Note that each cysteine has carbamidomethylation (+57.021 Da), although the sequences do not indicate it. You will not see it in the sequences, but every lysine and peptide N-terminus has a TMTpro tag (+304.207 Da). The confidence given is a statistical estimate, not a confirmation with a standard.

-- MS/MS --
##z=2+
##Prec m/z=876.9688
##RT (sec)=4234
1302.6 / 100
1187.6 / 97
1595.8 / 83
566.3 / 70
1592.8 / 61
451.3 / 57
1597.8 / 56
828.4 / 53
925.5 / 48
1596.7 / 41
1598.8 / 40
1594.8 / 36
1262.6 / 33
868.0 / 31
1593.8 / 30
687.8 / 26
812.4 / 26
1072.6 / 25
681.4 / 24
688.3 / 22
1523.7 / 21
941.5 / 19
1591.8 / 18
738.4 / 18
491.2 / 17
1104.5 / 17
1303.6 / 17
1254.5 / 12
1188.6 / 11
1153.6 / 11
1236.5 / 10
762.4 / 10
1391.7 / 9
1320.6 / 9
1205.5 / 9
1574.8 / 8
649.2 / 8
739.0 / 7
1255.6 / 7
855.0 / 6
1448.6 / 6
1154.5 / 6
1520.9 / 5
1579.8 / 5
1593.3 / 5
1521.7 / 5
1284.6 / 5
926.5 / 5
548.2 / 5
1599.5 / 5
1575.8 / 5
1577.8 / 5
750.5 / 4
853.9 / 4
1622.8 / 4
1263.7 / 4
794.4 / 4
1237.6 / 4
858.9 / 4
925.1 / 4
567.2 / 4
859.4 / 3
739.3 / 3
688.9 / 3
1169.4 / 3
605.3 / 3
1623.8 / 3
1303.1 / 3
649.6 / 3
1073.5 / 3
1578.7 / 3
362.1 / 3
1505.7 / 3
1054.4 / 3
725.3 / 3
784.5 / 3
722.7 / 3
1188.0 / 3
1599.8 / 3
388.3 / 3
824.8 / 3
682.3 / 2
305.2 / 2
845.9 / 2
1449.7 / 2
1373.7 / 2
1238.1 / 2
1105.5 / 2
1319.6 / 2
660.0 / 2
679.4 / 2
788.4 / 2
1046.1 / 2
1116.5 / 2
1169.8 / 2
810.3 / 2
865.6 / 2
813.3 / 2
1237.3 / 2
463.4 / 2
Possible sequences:
  GEGTYIFDDK (confidence 99%)
Chemical formula: C67[13C]14H123N13[15N]4O25 | Calculated mass: 1751.9227 Da | Intensity explained: 49% | Backbone bonds with an ion: 9 of 9 | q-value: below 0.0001 | Observed mass: 1751.923 Da
Peak labels:
362.1 b1
451.3 y1
463.4 a2
491.2 b2
548.2 b3
566.3 y2
567.2 y2 isotope
649.2 b4
681.4 y3
682.3 y3 isotope
794.4 b5-H2O
810.3 y4-H2O
812.4 b5
813.3 b5 isotope
828.4 y4
868.0 precursor-H2O(2+)
925.5 b6
926.5 b6 isotope
941.5 y5
1072.6 b7
1073.5 b7 isotope
1104.5 y6
1105.5 y6 isotope
1187.6 b8
1205.5 y7
1262.6 y8
1263.7 y8 isotope
1284.6 b9-H2O
1302.6 b9
1373.7 y9-H2O
1391.7 y9

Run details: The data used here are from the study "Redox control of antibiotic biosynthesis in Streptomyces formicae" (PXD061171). Source organism: Streptomyces formicae. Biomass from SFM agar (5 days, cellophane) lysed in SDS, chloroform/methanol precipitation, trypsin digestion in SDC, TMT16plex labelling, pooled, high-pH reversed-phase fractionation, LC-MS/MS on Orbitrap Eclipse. The sample: material: whole-cell biomass; medium: SFM agar; time: 5 days growth. enzyme=trypsin. Fragmentation was carried out by CID, with Orbitrap Eclipse as the instrument. Expect fragment mass errors of up to 0.5 m/z.